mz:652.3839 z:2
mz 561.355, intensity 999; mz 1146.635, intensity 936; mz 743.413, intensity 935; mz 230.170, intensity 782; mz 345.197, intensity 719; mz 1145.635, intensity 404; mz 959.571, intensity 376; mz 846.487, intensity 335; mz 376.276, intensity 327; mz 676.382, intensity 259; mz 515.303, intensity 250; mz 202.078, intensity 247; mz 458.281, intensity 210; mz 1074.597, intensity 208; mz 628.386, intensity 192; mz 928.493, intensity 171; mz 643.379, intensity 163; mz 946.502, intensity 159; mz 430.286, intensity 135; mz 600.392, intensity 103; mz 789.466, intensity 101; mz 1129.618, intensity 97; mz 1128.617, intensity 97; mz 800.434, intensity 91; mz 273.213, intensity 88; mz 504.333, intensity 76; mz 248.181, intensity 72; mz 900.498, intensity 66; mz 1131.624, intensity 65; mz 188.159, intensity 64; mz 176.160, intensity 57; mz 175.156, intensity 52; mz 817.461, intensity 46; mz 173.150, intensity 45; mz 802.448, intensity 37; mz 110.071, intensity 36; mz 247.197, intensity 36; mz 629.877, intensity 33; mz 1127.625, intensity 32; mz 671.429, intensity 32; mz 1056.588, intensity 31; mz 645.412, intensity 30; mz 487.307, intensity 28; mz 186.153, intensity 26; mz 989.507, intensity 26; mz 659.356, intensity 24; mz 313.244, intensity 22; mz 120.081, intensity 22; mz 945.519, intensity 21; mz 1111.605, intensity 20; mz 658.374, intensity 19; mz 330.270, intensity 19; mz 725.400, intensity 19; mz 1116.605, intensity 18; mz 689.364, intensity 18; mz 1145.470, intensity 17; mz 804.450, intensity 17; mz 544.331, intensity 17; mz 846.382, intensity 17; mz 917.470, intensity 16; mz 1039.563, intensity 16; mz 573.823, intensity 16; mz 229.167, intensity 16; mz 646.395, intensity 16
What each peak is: y1+ +K[TMT6plex] 376.276; y2+ +Q 504.333; y3+ +G 561.355; y4+ +D 676.382; y5+ +L 789.466; y6+ +G 846.487; y7+ +L 959.571; b1+ +[TMT6plex]-D 345.197; b2+ +L 458.281; b3+ +G 515.303; b4+ +L 628.386; b5+ +D 743.413; b6+ +G 800.434; b7+ +Q 928.493; y3-NH3+ 544.331; y4-H2O+ 658.374; y4-NH3+ 659.356; b5-H2O+ 725.400; a2+ 430.286; a3+ 487.307; a4+ 600.392; a7+ 900.498; precursor-H2O++ 643.379; intact tag 230.170
Possible peptides:
* [TMT6plex]-DLGLDGQK[TMT6plex] - almost certain, 99%
Molecular formula: C51[13C]8H100N12[15N]2O18
Precursor mass error: -1.3 ppm
Intensity explained: 66%
Bonds covered: 7 of 7
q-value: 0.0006
Measured neutral mass: 1302.753 Da
Residues whose order the peaks leave open: none

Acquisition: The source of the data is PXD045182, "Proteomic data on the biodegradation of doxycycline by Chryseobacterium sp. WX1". Organism(s): Chryseobacterium sp. P567. Conditions of this sample: strain: WX1; material: cells; time: 24 h; medium: doxycycline degradation medium. Cleaved with trypsin. Mass spectrometer: Orbitrap Exploris 480. Fragmentation method: HCD.